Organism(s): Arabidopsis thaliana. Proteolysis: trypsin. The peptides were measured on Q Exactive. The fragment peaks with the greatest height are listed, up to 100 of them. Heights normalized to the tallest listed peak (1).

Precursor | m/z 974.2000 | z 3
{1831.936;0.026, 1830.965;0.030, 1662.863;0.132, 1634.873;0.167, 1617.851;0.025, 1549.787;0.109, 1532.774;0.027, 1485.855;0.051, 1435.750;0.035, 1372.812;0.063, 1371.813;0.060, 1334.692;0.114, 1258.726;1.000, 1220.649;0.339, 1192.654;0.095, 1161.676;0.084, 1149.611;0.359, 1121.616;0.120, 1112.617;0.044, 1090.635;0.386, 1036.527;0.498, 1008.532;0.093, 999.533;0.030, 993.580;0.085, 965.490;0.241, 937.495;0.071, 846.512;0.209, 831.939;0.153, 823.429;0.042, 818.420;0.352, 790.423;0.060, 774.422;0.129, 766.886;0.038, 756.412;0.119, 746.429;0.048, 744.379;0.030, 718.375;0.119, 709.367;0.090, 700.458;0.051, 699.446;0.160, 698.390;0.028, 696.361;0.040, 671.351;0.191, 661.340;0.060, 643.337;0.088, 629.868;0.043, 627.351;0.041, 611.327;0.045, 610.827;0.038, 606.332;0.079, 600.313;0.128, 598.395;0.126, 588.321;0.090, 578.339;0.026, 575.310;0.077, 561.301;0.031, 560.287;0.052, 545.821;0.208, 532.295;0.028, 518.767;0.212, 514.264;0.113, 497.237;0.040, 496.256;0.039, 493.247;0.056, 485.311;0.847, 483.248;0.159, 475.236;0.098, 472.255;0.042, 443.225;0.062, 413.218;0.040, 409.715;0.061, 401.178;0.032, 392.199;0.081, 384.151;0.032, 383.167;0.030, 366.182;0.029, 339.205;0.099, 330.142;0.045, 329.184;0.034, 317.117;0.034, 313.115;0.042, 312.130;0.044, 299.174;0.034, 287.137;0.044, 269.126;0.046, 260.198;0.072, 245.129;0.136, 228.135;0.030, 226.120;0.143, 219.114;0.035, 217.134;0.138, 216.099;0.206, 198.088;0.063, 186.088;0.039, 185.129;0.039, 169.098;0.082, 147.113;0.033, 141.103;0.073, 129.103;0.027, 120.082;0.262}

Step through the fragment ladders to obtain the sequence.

The 3+ precursor at m/z 974.2000 corresponds to a neutral mass of 2919.578 Da.

The y-ion series, read from the C-terminus, with a start of 19.018 (water plus a proton):
y1 147.113: +128.095 = K
y2 260.198: +113.085 = L/I
y4 485.311: +225.113 = a gap that could be P + Q
y5 598.395: +113.084 = L/I
y6 699.446: +101.051 = T
y7 846.512: +147.066 = F
y8 993.580: +147.068 = F
y9 1090.635: +97.055 = P
y10 1161.676: +71.041 = A
y11 1258.726: +97.050 = P
y12 1371.813: +113.087 = L/I
y13 1485.855: +114.042 = N
Going from the last y ion to the whole peptide (MH+): 1434.73 = a gap, left open

b series read N-terminus first; origin at a proton (1.007):
b? 472.255: +471.248 = a gap, left open
b? 600.313: +128.058 = Q
b? 671.351: +71.038 = A
b? 818.420: +147.069 = F
b? 965.490: +147.070 = F
b? 1036.527: +71.037 = A
b? 1149.611: +113.084 = L/I
b? 1220.649: +71.038 = A
b? 1334.692: +114.043 = N
b? 1435.750: +101.058 = T
b? 1549.787: +114.037 = N
b? 1662.863: +113.076 = L/I
b? 1830.965: +168.102 = a gap that could be A + P

From these steps alone: <gap 471.248>QAFFALANTNLPAPFFTL<gap 225.113>LK. Any L could be I.

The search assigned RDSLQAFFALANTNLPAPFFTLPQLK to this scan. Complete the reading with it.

471.248 = RDSL (calculated 471.244)
225.113 = PQ (calculated 225.111)
The whole peptide comes to 2919.565 Da, against 2919.578 measured.

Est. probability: 99%
Fragment assignments: y1 = 147.113 | y2 = 260.198 | y4 = 485.311 | y5 = 598.395 | y6 = 699.446 | y7 = 846.512 | y8 = 993.580 | y9 = 1090.635 | y9 2+ = 545.821 | y10 = 1161.676 | y11 = 1258.726 | y11 2+ = 629.868 | y12 = 1371.813 | y13 = 1485.855 | b4 = 472.255 | b5 = 600.313 | b6 = 671.351 | b7 = 818.420 | b7 2+ = 409.715 | b8 = 965.490 | b8 2+ = 483.248 | b9 = 1036.527 | b9 2+ = 518.767 | b10 = 1149.611 | b10 2+ = 575.310 | b11 = 1220.649 | b11 2+ = 610.827 | b12 = 1334.692 | b13 = 1435.750 | b13 2+ = 718.375 | b14 = 1549.787 | b15 = 1662.863 | b15 2+ = 831.939 | b17 = 1830.965 | y1-H2O = 129.103 | b13-H2O 2+ = 709.367 | b14-NH3 2+ = 766.886 | b15-NH3 2+ = 823.429 | a7 = 790.423 | a8 = 937.495 | a9 = 1008.532 | a10 = 1121.616 | a11 = 1192.654 | a15 = 1634.873 | int PA-CO = 141.103 | int PA = 169.098 | int AL = 185.129 | int AN = 186.088 | int NT-H2O = 198.088 | int NT = 216.099 | int PF-CO = 217.134 | int AF = 219.114 | int PQ = 226.120 | int NL = 228.135 | int PF = 245.129 | int ANT-H2O = 269.126 | int ANT = 287.137 | int LAN = 299.174 | int NTN-H2O = 312.130 | int SLQ = 329.184 | int NTN = 330.142 | int LPQ = 339.205 | int AFF = 366.182 | int PFF = 392.199 | int ANTN = 401.178 | int PAPF = 413.218 | int NTNL = 443.225 | int PFFT = 493.247 | int PAPFF = 560.287 | int PFFTL = 606.332 | int PAPFFT = 661.340 | imm. F = 120.082 | b11 2+ 13C = 611.327 | y12 13C = 1372.812